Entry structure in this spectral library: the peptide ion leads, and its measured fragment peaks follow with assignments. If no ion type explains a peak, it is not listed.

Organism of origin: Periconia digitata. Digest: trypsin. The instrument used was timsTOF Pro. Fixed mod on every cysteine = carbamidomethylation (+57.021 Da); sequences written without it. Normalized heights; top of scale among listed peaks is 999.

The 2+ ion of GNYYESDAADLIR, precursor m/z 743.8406
335.130[105] [b3+],
568.261[102] [y10-NH3++],
587.345[232] [y5+],
627.240[111] [b5+],
658.387[248] [y6+],
773.402[227] [y7+],
860.442[999] [y8+],
883.319[84] [b8-NH3+],
989.486[751] [y9+],
1152.548[656] [y10+],
1315.603[145] [y11+]
Posterior probability: 0.99

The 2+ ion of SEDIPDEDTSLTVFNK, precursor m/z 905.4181
332.105[236] [b3+],
408.218[31] [y3+],
417.194[159] [a4+],
445.187[234] [b4+],
457.151[25] [internal-PDED],
507.283[27] [y4+],
608.334[61] [y5+],
721.421[25] [y6+],
739.886[12] [y13++],
808.457[42] [y7+],
896.430[25] [prec-H2O++],
909.490[33] [y8+],
1024.523[34] [y9+],
1202.504[10] [b11+],
1268.598[28] [y11+],
1303.548[20] [b12+],
1347.656[17] [y12-H2O+],
1365.648[999] [y12+],
1402.647[12] [b13+],
1593.751[27] [y14+],
1809.830[663] [prec+]
Posterior probability: 0.99

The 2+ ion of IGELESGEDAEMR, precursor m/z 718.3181
385.240[21] [a4+],
413.230[42] [b4+],
429.195[25] [internal-GELE],
435.199[27] [y3+],
506.229[19] [y4+],
514.285[26] [a5+],
542.276[51] [b5+],
601.319[38] [a6+],
611.301[15] [b6-H2O+],
621.261[46] [y5+],
624.261[11] [y11-H2O++],
629.302[21] [b6+],
750.303[57] [y6+],
807.321[151] [y7+],
815.378[18] [b8+],
894.356[348] [y8+],
1023.400[267] [y9+],
1136.486[101] [y10+],
1265.521[42] [y11+],
1322.534[22] [y12+],
1435.626[999] [prec+]
Posterior probability: 0.99

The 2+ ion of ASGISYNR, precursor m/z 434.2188
425.220[79] [prec-H2O++],
452.218[40] [y3+],
522.235[28] [y4-NH3+],
539.251[999] [y4+],
652.343[273] [y5+],
692.343[45] [y6-NH3+],
709.358[881] [y6+],
778.366[70] [y7-H2O+],
796.385[480] [y7+]
Posterior probability: 0.98